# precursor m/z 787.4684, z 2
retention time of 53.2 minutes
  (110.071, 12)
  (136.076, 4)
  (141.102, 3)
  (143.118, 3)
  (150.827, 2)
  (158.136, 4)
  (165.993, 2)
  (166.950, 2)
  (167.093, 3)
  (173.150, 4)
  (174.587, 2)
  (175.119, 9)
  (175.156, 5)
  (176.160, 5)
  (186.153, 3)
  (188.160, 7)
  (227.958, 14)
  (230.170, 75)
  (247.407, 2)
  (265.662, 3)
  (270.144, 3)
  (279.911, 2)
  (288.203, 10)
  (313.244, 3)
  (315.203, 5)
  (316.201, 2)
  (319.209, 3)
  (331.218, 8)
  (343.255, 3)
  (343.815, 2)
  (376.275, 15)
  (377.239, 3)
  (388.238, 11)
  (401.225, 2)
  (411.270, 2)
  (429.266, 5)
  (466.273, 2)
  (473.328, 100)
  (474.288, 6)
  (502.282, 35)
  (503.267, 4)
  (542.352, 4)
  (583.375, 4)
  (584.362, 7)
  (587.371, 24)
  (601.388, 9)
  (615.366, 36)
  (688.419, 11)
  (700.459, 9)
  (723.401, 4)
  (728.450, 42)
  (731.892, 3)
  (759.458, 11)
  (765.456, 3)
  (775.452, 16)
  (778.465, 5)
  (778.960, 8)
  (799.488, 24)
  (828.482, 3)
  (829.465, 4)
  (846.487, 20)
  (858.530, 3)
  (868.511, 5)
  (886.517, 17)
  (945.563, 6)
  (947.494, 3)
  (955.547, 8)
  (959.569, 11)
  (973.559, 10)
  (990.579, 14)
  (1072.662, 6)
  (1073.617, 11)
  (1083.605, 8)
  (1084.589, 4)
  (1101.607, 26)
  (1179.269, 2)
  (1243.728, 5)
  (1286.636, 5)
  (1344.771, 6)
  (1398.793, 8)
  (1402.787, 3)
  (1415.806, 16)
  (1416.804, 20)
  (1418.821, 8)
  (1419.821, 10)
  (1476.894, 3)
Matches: {"[+229.1629]-TGNLLASSQPK[+229.1629]": "high"}
Chemical formula: C63[13C]8H122N16[15N]2O21
Share of listed intensity explained: 69%
Backbone bonds with an ion: 10 of 10
From protein: Granny smith, isoform F (grsm, A0A0C4FEI8)
Protein positions: 259-269
Species: Drosophila melanogaster
Precursor neutral mass: 1572.922 Da
Residues the ladder does not order: none
Peak identities: 473.33 [y(2)]; 230.17 [intact tag]; 728.45 [b(5)]; 615.37 [b(4)]; 502.28 [b(3)]; 1101.61 [b(9)]; 587.37 [a(4)]; 799.49 [b(6)]; 846.49 [y(6)]; 886.52 [b(7)]; 775.45 [y(5)]; 376.28 [y(1)]; 688.42 [y(4)]; 959.57 [y(7)]; 388.24 [b(2)]; 1073.62 [a(9)]; 973.56 [b(8)]; 601.39 [y(3)]; 700.46 [a(5)]; 955.55 [b(8)-H2O]; 778.96 [p-NH3(2+)]; 331.22 [b(1)]; 1083.61 [b(9)-H2O]; 584.36 [y(3)-NH3]; 474.29 [a(3)]; 1072.66 [y(8)]; 945.56 [a(8)]; 868.51 [b(7)-H2O]; 1243.73 [y(10)]; 778.47 [p-H2O(2+)]; 829.47 [y(6)-NH3]; 1084.59 [b(9)-NH3]; 583.38 [y(3)-H2O]; 858.53 [a(7)]; 828.48 [y(6)-H2O]

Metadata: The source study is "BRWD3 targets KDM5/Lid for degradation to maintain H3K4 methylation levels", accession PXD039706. Sampled organism(s): Drosophila melanogaster. The sample: material: embryos; time: 18-24 h after egg laying; extract: anti-HA immunoprecipitation; mixed conditions: BRWD3-HA IP and Oregon-R control IP, 3 replicates each. Enzyme: trypsin. Spectra from Orbitrap Fusion, fragmentation method HCD.